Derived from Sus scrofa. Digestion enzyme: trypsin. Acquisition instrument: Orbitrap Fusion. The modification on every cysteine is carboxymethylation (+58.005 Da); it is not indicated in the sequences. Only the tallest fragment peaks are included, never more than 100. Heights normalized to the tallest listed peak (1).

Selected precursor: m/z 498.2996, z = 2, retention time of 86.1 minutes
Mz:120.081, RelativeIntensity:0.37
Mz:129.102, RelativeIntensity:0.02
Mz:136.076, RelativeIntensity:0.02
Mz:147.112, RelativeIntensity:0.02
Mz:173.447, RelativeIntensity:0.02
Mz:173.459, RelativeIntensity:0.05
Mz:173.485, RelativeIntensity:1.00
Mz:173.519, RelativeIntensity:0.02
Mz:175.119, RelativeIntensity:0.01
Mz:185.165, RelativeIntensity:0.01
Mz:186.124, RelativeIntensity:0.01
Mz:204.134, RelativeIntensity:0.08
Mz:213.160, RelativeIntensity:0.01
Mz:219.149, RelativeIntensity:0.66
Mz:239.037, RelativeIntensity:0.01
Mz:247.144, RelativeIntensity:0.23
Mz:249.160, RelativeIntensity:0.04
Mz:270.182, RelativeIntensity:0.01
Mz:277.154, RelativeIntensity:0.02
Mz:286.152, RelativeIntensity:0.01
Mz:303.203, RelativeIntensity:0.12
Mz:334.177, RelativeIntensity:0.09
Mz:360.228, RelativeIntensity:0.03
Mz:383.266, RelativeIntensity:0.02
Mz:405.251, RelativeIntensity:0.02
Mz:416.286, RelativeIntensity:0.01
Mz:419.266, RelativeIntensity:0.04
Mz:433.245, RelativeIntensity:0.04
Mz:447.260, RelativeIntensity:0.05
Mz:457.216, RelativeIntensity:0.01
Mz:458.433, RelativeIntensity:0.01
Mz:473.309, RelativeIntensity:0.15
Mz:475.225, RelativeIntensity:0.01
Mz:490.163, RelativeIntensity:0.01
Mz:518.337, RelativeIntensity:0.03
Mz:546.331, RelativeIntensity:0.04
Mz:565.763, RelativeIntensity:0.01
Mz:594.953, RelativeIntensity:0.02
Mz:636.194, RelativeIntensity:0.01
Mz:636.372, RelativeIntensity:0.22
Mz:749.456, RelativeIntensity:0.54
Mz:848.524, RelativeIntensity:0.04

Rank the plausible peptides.
FVLYGLVGK
P(correct): 0.99

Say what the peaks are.
a2 219.15, y7 749.46, Imm-F 120.08, b2 247.14, y6 636.37, y5 473.31, y3 303.20, int. LYG 334.18, y2 204.13, int. LYGL 447.26, y8 848.52, int. VLYG 433.25, int. LY-CO 249.16, b3 360.23, Imm-Y 136.08, y1-H2O 129.10, y1 147.11, int. LY 277.15, int. VL-CO 185.17, y4 416.29, y2-H2O 186.12, int. VL 213.16, int. GLV 270.18

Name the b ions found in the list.
b2 and b3.